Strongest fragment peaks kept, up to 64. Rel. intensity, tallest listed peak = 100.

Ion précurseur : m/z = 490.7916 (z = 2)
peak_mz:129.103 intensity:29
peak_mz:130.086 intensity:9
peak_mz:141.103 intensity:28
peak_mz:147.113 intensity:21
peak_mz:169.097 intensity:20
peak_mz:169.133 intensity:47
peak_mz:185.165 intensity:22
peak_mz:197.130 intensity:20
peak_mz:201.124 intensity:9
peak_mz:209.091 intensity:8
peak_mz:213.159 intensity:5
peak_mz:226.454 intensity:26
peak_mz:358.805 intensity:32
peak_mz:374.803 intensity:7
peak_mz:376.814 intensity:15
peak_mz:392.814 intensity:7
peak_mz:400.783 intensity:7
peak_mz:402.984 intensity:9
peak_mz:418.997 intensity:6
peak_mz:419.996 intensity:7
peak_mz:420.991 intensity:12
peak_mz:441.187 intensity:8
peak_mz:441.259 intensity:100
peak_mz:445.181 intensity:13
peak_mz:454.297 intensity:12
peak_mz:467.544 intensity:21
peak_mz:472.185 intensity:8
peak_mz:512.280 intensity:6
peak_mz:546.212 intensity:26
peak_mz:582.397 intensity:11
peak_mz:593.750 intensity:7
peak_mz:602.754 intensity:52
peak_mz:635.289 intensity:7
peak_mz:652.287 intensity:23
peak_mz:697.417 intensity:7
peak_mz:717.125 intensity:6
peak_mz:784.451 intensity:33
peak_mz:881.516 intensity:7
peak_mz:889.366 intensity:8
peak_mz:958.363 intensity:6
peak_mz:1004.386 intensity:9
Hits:
* VPSDKPPIK (firm, 99%)
PTMs: none
Elemental formula: C45H77N11O13
Mass error: -1.6 ppm
Share of listed intensity explained: 41%
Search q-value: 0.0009
Precursor neutral mass: 979.569 Da
Order taken from the database: P6-I8
Peak annotations: y1 (147.113) | y4 (454.297) | y5 (582.397) | y6 (697.417) | y7 (784.451) | y8 (881.516) | y8^2 (441.259) | b2 (197.130) | y1-H2O (129.103) | y1-NH3 (130.086) | a2 (169.133)

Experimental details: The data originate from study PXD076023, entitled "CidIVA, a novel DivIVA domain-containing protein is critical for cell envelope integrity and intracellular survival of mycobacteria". For digestion, trypsin was used. The spectra come from orbitrap, and fragmentation was by HCD.